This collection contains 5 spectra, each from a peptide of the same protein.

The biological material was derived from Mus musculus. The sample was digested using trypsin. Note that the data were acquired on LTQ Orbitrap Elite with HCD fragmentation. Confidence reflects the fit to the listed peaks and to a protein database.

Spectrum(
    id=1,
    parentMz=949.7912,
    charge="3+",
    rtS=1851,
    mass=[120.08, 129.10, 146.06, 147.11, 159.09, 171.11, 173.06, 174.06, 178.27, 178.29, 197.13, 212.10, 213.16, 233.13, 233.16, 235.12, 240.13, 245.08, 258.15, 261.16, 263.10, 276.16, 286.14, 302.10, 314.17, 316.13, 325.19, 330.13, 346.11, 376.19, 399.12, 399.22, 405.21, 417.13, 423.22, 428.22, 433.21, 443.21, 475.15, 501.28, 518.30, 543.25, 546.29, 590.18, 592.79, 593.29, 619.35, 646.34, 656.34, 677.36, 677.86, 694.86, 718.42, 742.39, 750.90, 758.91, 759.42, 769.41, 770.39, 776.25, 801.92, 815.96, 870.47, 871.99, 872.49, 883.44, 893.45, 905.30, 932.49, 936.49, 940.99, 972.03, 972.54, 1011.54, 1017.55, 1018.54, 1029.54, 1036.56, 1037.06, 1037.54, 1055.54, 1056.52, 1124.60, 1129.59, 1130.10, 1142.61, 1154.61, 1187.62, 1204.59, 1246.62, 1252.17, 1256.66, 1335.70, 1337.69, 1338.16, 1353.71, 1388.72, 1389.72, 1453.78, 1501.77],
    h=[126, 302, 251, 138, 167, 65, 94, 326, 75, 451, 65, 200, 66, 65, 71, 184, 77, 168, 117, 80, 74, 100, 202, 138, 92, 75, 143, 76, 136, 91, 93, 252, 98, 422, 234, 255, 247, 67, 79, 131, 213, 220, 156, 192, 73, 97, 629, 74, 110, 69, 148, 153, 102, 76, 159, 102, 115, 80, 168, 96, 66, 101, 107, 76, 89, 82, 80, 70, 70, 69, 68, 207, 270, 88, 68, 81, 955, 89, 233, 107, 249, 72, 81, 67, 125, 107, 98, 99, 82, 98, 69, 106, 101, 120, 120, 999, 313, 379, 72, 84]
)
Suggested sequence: [Acetyl]-MGDEDWEAEILKPHVSSYVPVFEK, 99%
Marked peaks:
y1	147.11
y2	276.16
y3	423.22
y5	619.35
y6	718.42
y9	1055.54
y10	1154.61
y11++	646.34
y12	1388.72
y12++	694.86
y13++	758.91
y15++	871.99
y17++	972.03
y18++	1036.56
y19++	1129.59
b1	174.06
b3	346.11
b4	475.15
b5	590.18
b6	776.25
b7	905.30
y1-H2O	129.10
y2-H2O	258.15
y3-H2O	405.21
y9-H2O	1037.54
a1	146.06
int. GDE	302.10
int. AEI	314.17
int. EAE	330.13
int. VFE	376.19
int. GDED	417.13
int. EAEI	443.21
imm. F	120.08
imm. W	159.09
y13++ iso1	759.42
y15++ iso1	872.49
y17++ iso1	972.54
y19++ iso1	1130.10
y12 iso1	1389.72
Probably co-isolated: LGLDFPNLPYLIDGSHK (2+), giving b2 171.11, b4 399.22, y4 428.22, y5 543.25, b5 546.29, y6 656.34, b8 870.47, y8 932.49, y9 1029.54, y10 1142.61, y11 1256.66, y12 1353.71

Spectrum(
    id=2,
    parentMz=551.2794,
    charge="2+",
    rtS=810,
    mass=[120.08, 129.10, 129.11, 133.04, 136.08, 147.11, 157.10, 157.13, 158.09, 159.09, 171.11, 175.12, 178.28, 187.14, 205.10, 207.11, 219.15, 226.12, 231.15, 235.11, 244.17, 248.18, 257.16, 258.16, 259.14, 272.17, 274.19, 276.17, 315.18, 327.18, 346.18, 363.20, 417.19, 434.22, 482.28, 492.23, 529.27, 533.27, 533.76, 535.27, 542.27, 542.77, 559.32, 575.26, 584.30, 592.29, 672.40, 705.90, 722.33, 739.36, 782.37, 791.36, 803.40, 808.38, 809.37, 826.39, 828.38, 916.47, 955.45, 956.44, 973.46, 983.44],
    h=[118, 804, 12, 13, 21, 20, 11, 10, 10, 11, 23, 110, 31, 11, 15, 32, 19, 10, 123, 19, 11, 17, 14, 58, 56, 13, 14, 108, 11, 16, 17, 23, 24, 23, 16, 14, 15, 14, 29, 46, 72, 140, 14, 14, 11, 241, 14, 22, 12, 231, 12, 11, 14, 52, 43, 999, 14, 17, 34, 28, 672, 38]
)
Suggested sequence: KFSFGTC[Carbamidomethyl]VR, 99%
Marked peaks:
y1	175.12
y2	274.19
y3	434.22
y4	535.27
y5	592.29
y6	739.36
y7	826.39
y8	973.46
b2	276.17
b3	363.20
y1-NH3	158.09
y2-NH3	257.16
y3-NH3	417.19
y5-NH3	575.26
y6-NH3	722.33
y7-H2O	808.38
y7-NH3	809.37
y8-H2O	955.45
y8-NH3	956.44
b2-H2O	258.16
b2-NH3	259.14
b3-NH3	346.18
a2	248.18
p-H2O++	542.27
p-NH3++	542.77
int. FS-CO	207.11
int. FS	235.11
imm. F	120.08
imm. C(cam)	133.04

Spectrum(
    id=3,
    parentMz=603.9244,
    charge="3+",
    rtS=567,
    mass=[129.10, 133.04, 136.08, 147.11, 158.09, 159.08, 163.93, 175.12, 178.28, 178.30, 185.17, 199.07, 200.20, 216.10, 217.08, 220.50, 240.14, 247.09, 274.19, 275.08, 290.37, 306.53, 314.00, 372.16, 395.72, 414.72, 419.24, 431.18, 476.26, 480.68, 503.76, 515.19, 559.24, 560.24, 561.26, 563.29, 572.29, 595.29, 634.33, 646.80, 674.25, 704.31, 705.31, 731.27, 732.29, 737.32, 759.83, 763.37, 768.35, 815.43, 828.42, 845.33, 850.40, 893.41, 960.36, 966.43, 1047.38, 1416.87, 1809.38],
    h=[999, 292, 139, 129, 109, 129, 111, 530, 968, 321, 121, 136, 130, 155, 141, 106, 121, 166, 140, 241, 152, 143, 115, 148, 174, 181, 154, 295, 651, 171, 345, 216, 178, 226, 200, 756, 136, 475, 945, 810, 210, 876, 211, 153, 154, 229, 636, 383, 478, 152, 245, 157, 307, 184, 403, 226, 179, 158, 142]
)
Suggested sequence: RGGC[Carbamidomethyl]QDGNDSEASGPFR, 99%
Marked peaks:
y1	175.12
y3	419.24
y4	476.26
y5	563.29
y6	634.33
y7	763.37
y8	850.40
b4	431.18
b4++	216.10
b5	559.24
b6	674.25
b8	845.33
b9	960.36
b9++	480.68
b10	1047.38
y1-NH3	158.09
y11-NH3++	560.24
b10-H2O++	515.19
int. GGC[Carbamidomethyl]	275.08
imm. C(cam)	133.04

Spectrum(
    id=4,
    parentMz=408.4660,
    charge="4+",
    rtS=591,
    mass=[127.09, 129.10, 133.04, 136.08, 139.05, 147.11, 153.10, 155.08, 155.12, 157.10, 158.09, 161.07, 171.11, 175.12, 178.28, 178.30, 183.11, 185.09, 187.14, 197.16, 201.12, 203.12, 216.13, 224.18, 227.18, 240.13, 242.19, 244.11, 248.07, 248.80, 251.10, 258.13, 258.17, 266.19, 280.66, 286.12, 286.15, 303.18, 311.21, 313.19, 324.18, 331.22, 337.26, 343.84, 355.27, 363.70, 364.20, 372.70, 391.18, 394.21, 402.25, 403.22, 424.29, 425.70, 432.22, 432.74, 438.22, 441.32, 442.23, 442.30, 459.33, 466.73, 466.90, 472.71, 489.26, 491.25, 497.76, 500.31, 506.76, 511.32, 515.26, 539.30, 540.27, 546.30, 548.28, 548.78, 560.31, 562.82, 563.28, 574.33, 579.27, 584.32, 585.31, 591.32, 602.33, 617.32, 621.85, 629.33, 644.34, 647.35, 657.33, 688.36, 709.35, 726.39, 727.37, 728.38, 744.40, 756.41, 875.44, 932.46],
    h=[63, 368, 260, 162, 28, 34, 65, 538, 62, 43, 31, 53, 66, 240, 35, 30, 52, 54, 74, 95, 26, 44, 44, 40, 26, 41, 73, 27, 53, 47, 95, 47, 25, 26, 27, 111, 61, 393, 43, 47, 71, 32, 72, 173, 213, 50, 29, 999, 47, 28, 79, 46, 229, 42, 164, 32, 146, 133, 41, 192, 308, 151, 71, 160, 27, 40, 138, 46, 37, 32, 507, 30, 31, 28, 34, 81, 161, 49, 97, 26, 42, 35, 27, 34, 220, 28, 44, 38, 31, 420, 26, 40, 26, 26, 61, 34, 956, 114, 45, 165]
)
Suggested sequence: KLISC[Carbamidomethyl]PGMPSKEQR, 99%
Marked peaks:
y1	175.12
y2	303.18
y3	432.22
y4	560.31
y4++	280.66
y5	647.35
y5++	324.18
y6	744.40
y6++	372.70
y6+++	248.80
y7	875.44
y7++	438.22
y8	932.46
y8++	466.73
y9++	515.26
y9+++	343.84
b2	242.19
b3	355.27
b4	442.30
b5	602.33
b7	756.41
y1-NH3	158.09
y2-NH3	286.15
y5-H2O	629.33
y6-H2O	726.39
y6-NH3	727.37
y6-H2O++	363.70
b2-H2O	224.18
b3-H2O	337.26
b4-H2O	424.29
b5-H2O	584.32
a5	574.33
int. PG-CO	127.09
int. PG	155.08
int. PS-CO	157.10
int. IS-H2O	183.11
int. PS	185.09
int. IS	201.12
int. SK	216.13
int. LI	227.18
int. SC[Carbamidomethyl]	248.07
int. PGM	286.12
int. PSK	313.19
int. PSKE	442.23
imm. C(cam)	133.04

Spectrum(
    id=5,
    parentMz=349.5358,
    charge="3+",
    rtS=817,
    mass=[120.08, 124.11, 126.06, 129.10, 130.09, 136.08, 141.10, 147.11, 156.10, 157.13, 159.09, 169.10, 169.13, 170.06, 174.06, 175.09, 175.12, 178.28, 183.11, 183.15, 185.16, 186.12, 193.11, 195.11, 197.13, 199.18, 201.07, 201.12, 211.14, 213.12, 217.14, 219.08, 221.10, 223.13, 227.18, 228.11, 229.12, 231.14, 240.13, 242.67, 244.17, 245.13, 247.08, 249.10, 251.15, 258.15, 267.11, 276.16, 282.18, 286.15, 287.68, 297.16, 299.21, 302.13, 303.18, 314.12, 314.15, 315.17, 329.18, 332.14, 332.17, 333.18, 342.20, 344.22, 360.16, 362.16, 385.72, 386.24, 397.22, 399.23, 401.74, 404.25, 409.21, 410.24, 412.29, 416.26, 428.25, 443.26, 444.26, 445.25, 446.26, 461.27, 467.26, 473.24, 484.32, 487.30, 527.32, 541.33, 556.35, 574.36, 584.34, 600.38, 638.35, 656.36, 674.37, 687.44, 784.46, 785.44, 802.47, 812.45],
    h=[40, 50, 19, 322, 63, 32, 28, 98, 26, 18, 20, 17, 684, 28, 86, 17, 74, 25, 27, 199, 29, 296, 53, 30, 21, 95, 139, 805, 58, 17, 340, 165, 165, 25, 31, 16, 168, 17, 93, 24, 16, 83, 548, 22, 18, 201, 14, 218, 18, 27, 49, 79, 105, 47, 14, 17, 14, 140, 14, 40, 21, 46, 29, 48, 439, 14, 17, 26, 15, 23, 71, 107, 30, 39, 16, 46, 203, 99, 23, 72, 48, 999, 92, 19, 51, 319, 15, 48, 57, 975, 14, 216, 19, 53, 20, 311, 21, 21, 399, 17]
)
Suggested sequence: LMDIIGKEK, 99%
Marked peaks:
y1	147.11
y2	276.16
y3	404.25
y4	461.27
y4++	231.14
y5	574.36
y5++	287.68
y6	687.44
y6++	344.22
y7	802.47
y7++	401.74
y8++	467.26
b2	245.13
b3	360.16
b4	473.24
y1-H2O	129.10
y1-NH3	130.09
y2-H2O	258.15
y3-H2O	386.24
y4-H2O	443.26
y5-H2O	556.35
y7-H2O	784.46
y7-NH3	785.44
a2	217.14
a3	332.17
a4	445.25
int. GK	186.12
int. II-CO	199.18
int. DI-CO	201.12
int. MD-CO	219.08
int. II	227.18
int. DI	229.12
int. MD	247.08
int. GKE-H2O	297.16
int. IGK	299.21
int. GKE	315.17
int. DII	342.20
int. IIGK	412.29
int. IGKE	428.25

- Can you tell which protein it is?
  ATP-dependent RNA helicase DDX4 (Ddx4, Q61496).

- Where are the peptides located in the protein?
  MGDEDWEAEILKPHVSSYVPVFEK (1-24), RGGCQDGNDSEASGPFR (105-121), KFSFGTCVR (360-368), LMDIIGKEK (399-407), KLISCPGMPSKEQR (435-448).

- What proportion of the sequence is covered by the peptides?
  Of the 702 residues in the protein, the peptides cover 73, or 10%.